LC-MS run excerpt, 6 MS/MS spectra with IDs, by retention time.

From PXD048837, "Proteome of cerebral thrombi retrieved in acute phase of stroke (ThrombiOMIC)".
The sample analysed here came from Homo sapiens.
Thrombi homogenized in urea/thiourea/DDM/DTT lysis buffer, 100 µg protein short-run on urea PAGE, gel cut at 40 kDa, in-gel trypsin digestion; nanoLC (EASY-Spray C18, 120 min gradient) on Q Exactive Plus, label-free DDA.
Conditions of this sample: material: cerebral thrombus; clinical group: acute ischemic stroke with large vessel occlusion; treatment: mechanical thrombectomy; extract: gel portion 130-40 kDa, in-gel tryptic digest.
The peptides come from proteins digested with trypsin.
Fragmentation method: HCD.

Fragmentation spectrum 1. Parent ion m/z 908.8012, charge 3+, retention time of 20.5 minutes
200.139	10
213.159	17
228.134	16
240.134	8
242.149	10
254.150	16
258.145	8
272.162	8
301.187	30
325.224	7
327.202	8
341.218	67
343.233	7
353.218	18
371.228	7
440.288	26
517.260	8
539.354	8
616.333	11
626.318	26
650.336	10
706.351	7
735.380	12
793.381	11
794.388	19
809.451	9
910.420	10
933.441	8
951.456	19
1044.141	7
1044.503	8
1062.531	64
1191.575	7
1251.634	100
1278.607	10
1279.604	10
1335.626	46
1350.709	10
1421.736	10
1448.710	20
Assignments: 301.187 [y3 +PGK], 517.260 [y5 +SE], 616.333 [y6 +V], 1251.634 [y12], 626.318 [y12^2+], 1350.709 [y13 +V], 1421.736 [y14 +A], 213.159 [b2 +VI], 341.218 [b3 +Q], 440.288 [b4 +V], 539.354 [b5 +V], 200.139 [internal QV-CO], 228.134 [internal QV], 242.149 [internal IQ], 327.202 [internal QVV]
Candidate peptides:
* VIQVVQSDSFEAAVPSNSHIVSEPGK, high, 90%
Modified residues: none
Theoretical neutral mass: 2723.3766 Da
Protein match: CD226 antigen (CD226, Q15762)
Location: 121-146

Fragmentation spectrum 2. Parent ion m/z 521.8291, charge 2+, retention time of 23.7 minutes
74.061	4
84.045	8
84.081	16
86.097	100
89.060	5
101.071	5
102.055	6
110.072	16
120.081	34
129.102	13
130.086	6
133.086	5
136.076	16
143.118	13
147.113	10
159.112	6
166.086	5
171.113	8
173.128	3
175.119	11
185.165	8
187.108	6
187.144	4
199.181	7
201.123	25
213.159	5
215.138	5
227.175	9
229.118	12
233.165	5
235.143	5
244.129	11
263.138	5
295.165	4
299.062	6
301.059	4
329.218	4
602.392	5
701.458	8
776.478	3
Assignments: 147.113 [y1 +K], 602.392 [y6], 701.458 [y7 +V], 229.118 [b2 +DL], 129.102 [y1-H2O], 130.086 [y1-NH3], 201.123 [a2], 74.061 [imm T], 84.081 [imm K-NH3], 86.097 [imm L/I]
Candidate peptides:
* DLIVATIAVK, high, 90%
Modified residues: none
Theoretical neutral mass: 1041.6434 Da
Protein match: Bifunctional purine biosynthesis protein ATIC (ATIC, P31939)
Location: 417-426

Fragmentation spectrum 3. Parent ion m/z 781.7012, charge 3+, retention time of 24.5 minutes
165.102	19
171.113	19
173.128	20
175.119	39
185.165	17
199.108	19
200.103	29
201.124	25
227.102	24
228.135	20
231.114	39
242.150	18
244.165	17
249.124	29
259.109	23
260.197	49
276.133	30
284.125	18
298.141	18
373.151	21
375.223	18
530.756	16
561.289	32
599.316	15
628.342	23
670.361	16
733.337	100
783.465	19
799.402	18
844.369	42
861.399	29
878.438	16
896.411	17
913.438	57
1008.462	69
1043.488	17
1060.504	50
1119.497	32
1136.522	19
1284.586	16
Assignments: 260.197 [y2 +LK], 375.223 [y3 +D], 561.289 [y5 +AD], 733.337 [y7 +GD], 861.399 [y8 +Q], 1008.462 [y9 +F], 1136.522 [y10 +Q], 599.316 [b5], 670.361 [b6 +A], 799.402 [b7 +E], 913.438 [b8 +N], 1060.504 [b9 +F], 530.756 [b9^2+], 844.369 [y8-NH3], 1119.497 [y10-NH3], 896.411 [b8-NH3], 1043.488 [b9-NH3], 228.135 [internal NL], 242.150 [internal LQ], 276.133 [internal FQ]
Candidate peptides:
* KNLQDAENFFQFQGDADDLK, very high, 99%
Modified residues: none
Theoretical neutral mass: 2342.0815 Da
Protein match: Spectrin beta chain, erythrocytic (SPTB, P11277)
Location: 737-756

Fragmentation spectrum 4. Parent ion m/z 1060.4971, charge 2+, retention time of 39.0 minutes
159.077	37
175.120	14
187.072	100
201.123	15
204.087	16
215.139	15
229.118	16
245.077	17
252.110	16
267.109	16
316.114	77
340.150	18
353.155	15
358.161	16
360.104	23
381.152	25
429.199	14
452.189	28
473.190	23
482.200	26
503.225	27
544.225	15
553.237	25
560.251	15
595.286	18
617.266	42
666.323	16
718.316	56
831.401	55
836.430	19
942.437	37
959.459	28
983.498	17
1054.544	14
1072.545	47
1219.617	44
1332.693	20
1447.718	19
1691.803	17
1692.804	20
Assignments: 503.225 [y4], 560.251 [y5 +G], 617.266 [y6 +G], 718.316 [y7 +T], 831.401 [y8 +L], 959.459 [y9 +Q], 1072.545 [y10 +L], 1219.617 [y11 +F], 1332.693 [y12 +L], 1447.718 [y13 +D], 1691.803 [y15 +DE], 187.072 [b2 +GE], 316.114 [b3 +E], 429.199 [b4 +L], 544.225 [b5 +D], 942.437 [b17^2+], 159.077 [a2], 201.123 [internal LD-CO], 215.139 [internal LT], 229.118 [internal LD], 245.077 [internal DE], 252.110 [internal GGH], 267.109 [internal HE], 340.150 [internal ELD-H2O], 353.155 [internal TGGH], 358.161 [internal ELD], 360.104 [internal DED], 381.152 [internal GGHE], 473.190 [internal LDED], 1692.804 [y15 iso1]
Candidate peptides:
* GEELDEDLFLQLTGGHEAF, very high, 99%
Modified residues: none
Theoretical neutral mass: 2118.9746 Da
Protein match: Fermitin family homolog 3 (FERMT3, Q86UX7)
Location: 649-667

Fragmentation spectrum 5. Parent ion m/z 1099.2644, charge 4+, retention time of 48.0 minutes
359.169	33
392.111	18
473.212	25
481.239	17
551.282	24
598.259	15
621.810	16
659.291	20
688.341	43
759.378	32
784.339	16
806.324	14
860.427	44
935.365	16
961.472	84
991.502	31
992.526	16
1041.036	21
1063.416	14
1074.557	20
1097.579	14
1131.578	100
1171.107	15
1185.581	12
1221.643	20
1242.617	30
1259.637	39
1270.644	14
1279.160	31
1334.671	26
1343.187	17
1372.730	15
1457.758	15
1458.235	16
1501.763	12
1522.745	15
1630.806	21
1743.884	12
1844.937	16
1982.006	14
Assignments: 551.282 [y4], 688.341 [y5 +H], 759.378 [y6 +A], 860.427 [y7 +T], 961.472 [y8 +T], 481.239 [y8^2+], 1074.557 [y9 +L], 1131.578 [y10 +G], 1259.637 [y11 +Q], 1372.730 [y12 +I], 1501.763 [y13 +E], 1630.806 [y14 +E], 1743.884 [y15 +I], 1844.937 [y16 +T], 1982.006 [y17 +H], 991.502 [y17^2+], 1041.036 [y18^2+ +V], 1097.579 [y19^2+ +I], 1171.107 [y20^2+ +F], 1221.643 [y21^2+ +T], 1279.160 [y22^2+ +D], 1343.187 [y23^2+ +Q], 1242.617 [y11-NH3], 621.810 [y11-NH3^2+], 1270.644 [y22-NH3^2+], 1334.671 [y23-NH3^2+], 598.259 [b6-NH3], 784.339 [b7-NH3], 359.169 [internal PFN], 392.111 [internal M(ox)ED], 473.212 [internal PFNN], 659.291 [internal PFNNW], 806.324 [internal PFNNWM(ox)]
Candidate peptides:
* AAPFNNWM(ox)EGAM(ox)EDLQDTFIVHTIEEIQGLTTAHEQFK, very high, 99%
Modified residues: oxidation on M8 and oxidation on M12
Theoretical neutral mass: 4393.0307 Da
Protein match: Alpha-actinin-1 (ACTN1, P12814)
Location: 518-555

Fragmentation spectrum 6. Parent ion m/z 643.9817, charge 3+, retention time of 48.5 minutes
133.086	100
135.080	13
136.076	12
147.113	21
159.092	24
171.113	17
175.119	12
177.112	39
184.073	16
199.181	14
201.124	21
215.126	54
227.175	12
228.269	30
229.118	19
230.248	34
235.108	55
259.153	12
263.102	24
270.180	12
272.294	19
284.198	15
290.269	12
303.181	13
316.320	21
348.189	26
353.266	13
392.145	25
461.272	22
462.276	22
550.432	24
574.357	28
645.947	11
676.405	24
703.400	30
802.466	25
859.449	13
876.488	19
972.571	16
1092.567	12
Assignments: 147.113 [y1 +K], 462.276 [y4 +LAM], 676.405 [y6 +TL], 876.488 [y8 +AE], 1092.567 [y10 +SE], 263.102 [b2 +DF], 392.145 [b3 +E], 235.108 [a2], 159.092 [imm W]
Candidate peptides:
* DFEFWLSEAETLLAMK, high, 90%
Modified residues: none
Theoretical neutral mass: 1928.9230 Da
Protein match: Spectrin alpha chain, erythrocytic 1 (SPTA1, P02549)
Location: 1618-1633